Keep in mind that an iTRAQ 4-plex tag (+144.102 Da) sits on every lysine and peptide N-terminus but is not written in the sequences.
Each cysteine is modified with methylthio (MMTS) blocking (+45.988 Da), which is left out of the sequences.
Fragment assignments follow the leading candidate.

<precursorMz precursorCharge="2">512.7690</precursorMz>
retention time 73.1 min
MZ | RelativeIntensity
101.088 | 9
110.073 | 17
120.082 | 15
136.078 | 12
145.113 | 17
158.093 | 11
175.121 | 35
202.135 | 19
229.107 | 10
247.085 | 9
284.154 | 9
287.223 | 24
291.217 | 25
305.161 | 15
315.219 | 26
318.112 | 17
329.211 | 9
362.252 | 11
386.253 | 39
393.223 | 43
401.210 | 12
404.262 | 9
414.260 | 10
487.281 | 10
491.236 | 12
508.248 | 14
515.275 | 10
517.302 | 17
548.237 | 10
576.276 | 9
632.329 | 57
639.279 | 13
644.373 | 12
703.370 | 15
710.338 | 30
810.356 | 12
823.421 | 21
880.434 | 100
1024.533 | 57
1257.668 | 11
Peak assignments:
mz,ion
120.082,imm F
158.093,y1-NH3
175.121,y1
202.135,b1
287.223,a2
305.161,y2-NH3
315.219,b2
386.253,b3
393.223,y3
491.236,y4-NH3
508.248,y4
517.302,b4
632.329,b5
703.370,b6
710.338,y6
823.421,y7
Candidate: GLAMDAFR
Assignment confidence: confident
Other contenders: none
Mods: only the fixed ones
Calculated mass: 1023.5293 Da
Precursor error: -5.7 ppm
Matched intensity: 48%
Bond coverage: 7 of 7
Species: Acidithiobacillus ferrooxidans
Observed mass: 1023.523 Da

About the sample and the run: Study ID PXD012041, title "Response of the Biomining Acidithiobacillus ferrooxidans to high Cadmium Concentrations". organism=Acidithiobacillus ferrooxidans ATCC 53993. Conditions of this sample: strain: ATCC 53993; material: cells; itraq mix: control (114), adapted to 100 mM CdSO4 (115), 60 min shock in 75 mM CdSO4 (116). Enzyme: trypsin. Spectra from TripleTOF 5600.